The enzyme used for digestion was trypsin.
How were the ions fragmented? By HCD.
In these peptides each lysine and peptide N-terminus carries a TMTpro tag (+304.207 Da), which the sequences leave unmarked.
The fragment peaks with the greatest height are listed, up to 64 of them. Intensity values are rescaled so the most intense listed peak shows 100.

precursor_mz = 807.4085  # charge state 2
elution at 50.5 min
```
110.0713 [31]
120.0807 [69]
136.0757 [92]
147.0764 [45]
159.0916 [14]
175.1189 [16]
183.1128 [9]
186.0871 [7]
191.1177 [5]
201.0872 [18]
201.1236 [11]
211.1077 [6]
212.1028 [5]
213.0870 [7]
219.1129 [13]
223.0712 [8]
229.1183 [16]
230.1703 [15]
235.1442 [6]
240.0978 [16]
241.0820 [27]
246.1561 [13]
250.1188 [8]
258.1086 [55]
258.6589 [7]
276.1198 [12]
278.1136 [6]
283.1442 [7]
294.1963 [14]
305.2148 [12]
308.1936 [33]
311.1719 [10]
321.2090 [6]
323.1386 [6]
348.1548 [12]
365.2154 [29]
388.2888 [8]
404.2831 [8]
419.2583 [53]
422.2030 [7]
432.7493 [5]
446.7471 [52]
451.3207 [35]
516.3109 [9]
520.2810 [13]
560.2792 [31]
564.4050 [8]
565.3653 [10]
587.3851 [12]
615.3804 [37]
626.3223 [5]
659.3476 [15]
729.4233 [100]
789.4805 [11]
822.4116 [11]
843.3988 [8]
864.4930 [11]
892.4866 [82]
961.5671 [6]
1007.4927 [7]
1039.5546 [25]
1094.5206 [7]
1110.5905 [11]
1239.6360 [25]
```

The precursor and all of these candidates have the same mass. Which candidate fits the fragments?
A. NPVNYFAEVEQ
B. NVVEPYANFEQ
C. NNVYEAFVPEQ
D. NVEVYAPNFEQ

Answer: A

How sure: near certain
Peak assignments:
120.0807  imm(F)
136.0757  imm(Y)
147.0764  y1
191.1177  int(FA-CO)
201.0872  int(AE)
201.1236  int(EV-CO)
211.1077  int(EV-H2O)
219.1129  int(FA)
229.1183  int(EV)
250.1188  int(NY-CO)
258.1086  y2-H2O
276.1198  y2
278.1136  int(NY)
305.2148  tag ion
311.1719  int(PVN)
348.1548  int(FAE)
419.2583  b1
516.3109  b2
587.3851  a3
615.3804  b3
729.4233  b4
864.4930  a5
892.4866  b5
1039.5546  b6
1110.5905  b7
1239.6360  b8